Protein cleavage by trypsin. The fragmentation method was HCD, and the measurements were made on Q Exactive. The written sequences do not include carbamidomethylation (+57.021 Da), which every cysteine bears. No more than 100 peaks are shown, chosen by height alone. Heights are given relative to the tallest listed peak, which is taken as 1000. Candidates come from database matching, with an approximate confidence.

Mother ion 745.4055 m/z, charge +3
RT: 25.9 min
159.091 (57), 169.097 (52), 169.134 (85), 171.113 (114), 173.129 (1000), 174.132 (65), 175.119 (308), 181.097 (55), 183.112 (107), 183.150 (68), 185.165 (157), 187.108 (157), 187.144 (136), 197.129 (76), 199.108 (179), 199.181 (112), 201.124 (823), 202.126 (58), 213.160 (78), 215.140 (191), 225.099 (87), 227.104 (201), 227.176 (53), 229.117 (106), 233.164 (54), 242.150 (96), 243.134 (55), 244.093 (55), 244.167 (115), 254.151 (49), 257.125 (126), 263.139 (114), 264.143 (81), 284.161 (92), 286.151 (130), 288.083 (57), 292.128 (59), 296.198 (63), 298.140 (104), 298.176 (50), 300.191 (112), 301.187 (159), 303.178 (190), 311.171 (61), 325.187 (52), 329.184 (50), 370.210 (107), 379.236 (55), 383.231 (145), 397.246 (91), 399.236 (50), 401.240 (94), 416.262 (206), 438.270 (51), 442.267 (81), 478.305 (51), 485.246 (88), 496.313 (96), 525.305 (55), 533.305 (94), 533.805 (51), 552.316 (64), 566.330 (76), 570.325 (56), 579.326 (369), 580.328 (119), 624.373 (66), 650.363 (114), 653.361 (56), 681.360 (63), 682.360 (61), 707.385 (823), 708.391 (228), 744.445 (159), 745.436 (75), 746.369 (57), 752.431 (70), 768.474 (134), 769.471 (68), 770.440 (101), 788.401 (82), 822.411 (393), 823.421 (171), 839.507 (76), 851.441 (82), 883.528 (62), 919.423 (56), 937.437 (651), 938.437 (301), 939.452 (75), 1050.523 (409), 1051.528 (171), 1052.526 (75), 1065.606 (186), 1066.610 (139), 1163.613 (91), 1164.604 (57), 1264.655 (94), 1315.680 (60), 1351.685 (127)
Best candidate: TVVTLGAQLSTLLDDGAYIQR
Probability correct: 0.99
Other contenders: n/a
Modified residues: none
Cleavages seen: 16 of 20
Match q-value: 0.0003
Measured neutral mass: 2233.195 Da
Residues the ladder does not order: T1-V2, L5-Q8
Peak labels: {"171.113": "internal LG", "173.129": "a2", "174.132": "a2 isotope", "175.119": "y1", "183.112": "b2-H2O", "187.144": "internal TL-CO", "197.129": "internal TL-H2O", "199.181": "internal LL-CO", "201.124": "b2", "202.126": "b2 isotope", "215.140": "internal TL", "227.176": "internal LL", "229.117": "internal LD", "242.150": "internal QL", "244.093": "internal DGA", "257.125": "internal GAQ", "286.151": "y2-NH3", "288.083": "internal DDG", "292.128": "internal GAY", "300.191": "b3", "303.178": "y2", "311.171": "internal QLS-H2O", "329.184": "internal QLS", "370.210": "internal LGAQ", "383.231": "b4-H2O", "399.236": "y3-NH3", "401.240": "b4", "416.262": "y3", "496.313": "b5-H2O", "579.326": "y4", "580.328": "y4 isotope", "624.373": "b7-H2O", "650.363": "y5", "707.385": "y6", "708.391": "y6 isotope", "752.431": "b8-H2O", "770.440": "b8", "788.401": "y14-NH3++", "822.411": "y7", "823.421": "y7 isotope", "883.528": "b9", "919.423": "y8-H2O", "937.437": "y8", "938.437": "y8 isotope", "1050.523": "y9", "1051.528": "y9 isotope", "1052.526": "y9 2nd isotope", "1163.613": "y10", "1264.655": "y11", "1351.685": "y12"}